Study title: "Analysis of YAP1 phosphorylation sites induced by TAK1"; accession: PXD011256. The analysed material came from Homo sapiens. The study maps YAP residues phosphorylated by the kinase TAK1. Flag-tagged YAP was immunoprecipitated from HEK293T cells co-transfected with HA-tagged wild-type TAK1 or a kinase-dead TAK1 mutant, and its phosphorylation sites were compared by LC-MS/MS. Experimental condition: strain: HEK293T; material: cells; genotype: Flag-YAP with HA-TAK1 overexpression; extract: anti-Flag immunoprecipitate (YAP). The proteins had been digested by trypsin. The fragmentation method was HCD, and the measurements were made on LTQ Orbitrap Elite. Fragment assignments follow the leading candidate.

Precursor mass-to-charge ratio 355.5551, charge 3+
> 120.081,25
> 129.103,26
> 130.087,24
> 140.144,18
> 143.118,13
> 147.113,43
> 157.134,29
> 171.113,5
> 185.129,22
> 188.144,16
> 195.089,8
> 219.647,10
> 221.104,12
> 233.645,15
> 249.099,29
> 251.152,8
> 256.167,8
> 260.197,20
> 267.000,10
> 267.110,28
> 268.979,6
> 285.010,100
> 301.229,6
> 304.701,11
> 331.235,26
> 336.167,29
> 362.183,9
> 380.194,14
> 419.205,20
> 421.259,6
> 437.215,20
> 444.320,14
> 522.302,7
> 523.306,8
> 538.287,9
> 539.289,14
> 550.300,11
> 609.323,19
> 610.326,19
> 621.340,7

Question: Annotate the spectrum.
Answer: {"y1 +K": 147.113, "y2 +L": 260.197, "y3 +A": 331.235, "y4 +L": 444.320, "b2 +EH": 267.110, "b3 +L": 380.194, "b4 +G": 437.215, "b5 +L": 550.300, "b6 +A": 621.340, "y1-H2O": 129.103, "y1-NH3": 130.087, "b2-H2O": 249.099, "b3-H2O": 362.183, "b4-H2O": 419.205, "a5": 522.302, "internal ALA": 256.167, "internal HLGL": 421.259}

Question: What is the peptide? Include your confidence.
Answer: EHLGLALALK
Estimated confidence: secure

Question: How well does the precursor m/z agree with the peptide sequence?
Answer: With a calculated m/z of 355.5536, the error comes to +4.2 ppm.

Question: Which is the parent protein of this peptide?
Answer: GTP-binding protein 2 (GTPBP2, Q9BX10), residues 299 to 308.

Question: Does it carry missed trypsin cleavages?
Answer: Zero.